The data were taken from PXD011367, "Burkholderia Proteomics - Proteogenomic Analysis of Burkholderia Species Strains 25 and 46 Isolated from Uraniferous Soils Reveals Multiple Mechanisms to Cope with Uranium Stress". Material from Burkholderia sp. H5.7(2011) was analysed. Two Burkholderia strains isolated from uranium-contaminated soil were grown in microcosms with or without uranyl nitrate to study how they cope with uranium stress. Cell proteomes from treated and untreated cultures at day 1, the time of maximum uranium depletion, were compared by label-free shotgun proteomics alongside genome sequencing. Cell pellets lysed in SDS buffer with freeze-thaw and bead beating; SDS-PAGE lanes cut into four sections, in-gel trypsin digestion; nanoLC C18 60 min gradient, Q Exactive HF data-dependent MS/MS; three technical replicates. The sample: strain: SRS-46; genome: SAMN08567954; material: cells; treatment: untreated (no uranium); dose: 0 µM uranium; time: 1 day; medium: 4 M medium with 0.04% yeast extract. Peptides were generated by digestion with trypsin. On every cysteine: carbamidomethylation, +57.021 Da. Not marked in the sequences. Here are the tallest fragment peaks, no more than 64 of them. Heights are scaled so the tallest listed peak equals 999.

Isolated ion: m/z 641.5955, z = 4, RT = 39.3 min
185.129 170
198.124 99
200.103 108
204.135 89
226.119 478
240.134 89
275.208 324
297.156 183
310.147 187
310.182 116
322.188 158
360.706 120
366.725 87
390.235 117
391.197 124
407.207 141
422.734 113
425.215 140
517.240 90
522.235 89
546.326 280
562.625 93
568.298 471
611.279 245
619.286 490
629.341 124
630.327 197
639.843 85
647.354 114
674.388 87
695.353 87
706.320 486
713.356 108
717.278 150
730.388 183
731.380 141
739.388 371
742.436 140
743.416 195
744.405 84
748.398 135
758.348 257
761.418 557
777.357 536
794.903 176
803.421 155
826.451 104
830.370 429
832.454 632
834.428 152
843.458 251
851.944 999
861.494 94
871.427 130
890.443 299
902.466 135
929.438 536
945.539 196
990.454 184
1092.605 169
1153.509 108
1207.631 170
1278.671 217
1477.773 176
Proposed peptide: QKNYLLTPQAQADFLASQGVDKK
Assignment confidence: 0.99
Theoretical neutral mass: 2562.3442 Da | Error: +3.4 ppm | Explained intensity: 59% | Bond coverage: 15 of 22
Annotation: 275.21 -> y2; 390.24 -> y3; 546.33 -> y5; 674.39 -> y6; 761.42 -> y7; 832.45 -> y8; 945.54 -> y9; 1092.61 -> y10; 1207.63 -> y11; 1278.67 -> y12; 639.84 -> y12^2+; 1477.77 -> y14; 739.39 -> y14^2+; 803.42 -> y15^2+; 851.94 -> y16^2+; 568.30 -> y16^3+; 902.47 -> y17^2+; 647.35 -> b5; 861.49 -> b7; 695.35 -> y13-NH3^2+; 730.39 -> y14-H2O^2+; 794.90 -> y15-NH3^2+; 240.13 -> b2-NH3; 517.24 -> b4-NH3; 629.34 -> b5-H2O; 630.33 -> b5-NH3; 742.44 -> b6-H2O; 743.42 -> b6-NH3; 422.73 -> b7-NH3^2+; 185.13 -> int. LA; 198.12 -> int. PQ-CO; 200.10 -> int. QA; 226.12 -> int. PQ; 297.16 -> int. PQA; 391.20 -> int. NYL; 425.22 -> int. PQAQ; 611.28 -> int. PQAQAD